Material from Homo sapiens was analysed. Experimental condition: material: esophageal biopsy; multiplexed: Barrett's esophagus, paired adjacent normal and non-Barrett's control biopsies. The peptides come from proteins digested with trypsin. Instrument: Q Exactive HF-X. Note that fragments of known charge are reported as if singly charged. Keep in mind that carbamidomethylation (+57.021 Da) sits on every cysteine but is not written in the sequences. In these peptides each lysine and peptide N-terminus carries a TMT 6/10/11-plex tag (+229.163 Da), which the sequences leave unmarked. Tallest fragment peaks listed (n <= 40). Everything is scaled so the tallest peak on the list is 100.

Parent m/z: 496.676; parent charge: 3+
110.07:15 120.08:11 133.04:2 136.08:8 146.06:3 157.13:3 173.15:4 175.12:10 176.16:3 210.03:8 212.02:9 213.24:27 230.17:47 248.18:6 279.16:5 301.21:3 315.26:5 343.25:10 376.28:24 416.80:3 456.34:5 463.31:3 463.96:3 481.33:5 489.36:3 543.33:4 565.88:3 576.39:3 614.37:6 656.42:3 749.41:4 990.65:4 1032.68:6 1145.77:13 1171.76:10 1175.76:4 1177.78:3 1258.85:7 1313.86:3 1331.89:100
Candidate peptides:
* IIAEKVK (low)
* LIAEVKK (very low)
More than one sequence is compatible with the scan.
Measured neutral mass: 1487.006 Da
Annotation (top candidate): 376.28 is y1+, 416.80 is y3++, 481.33 is y4++, 1032.68 is y5+, 1145.77 is y6+, 343.25 is b1+, 456.34 is b2+, 656.42 is b4+, 315.26 is a1+, 230.17 is whole tag